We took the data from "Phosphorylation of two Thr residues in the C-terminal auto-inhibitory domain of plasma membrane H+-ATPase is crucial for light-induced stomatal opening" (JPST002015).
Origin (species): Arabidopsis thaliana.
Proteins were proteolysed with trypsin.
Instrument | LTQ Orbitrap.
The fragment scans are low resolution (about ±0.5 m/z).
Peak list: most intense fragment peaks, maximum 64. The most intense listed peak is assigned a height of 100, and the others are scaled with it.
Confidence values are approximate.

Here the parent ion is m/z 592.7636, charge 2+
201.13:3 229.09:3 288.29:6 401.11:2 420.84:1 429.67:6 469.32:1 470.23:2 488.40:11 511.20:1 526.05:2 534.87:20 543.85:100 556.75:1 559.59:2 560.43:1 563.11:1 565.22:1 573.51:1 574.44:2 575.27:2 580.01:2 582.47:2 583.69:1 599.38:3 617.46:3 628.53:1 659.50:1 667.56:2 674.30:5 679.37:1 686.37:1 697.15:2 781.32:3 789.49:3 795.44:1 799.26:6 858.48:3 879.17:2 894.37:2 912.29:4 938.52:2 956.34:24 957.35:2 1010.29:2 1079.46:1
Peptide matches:
1) DLS[+79.9663]DGESILR, near certain
Modified residues: phosphorylation on S3
Elemental formula: C45H78N13O22P
Monoisotopic mass: 1183.5122 Da
Precursor mass error: +0.4 ppm
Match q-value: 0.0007
Observed mass: 1183.513 Da
Order taken from the database: D1-L2, L9-R10
Fragment annotation:
- precursor-H3PO4++, 543.85
- y8, 956.34
- y4, 488.40
- b8-H3PO4, 799.26
- y2, 288.29
- y8-H3PO4++, 429.67
- y6, 674.30
- b9-H3PO4, 912.29
- y8-H3PO4, 858.48
- a2, 201.13
- y5, 617.46
- b2, 229.09
- y7, 789.49
- y8 isotope, 957.35
- y3, 401.11
- b7-H3PO4, 686.37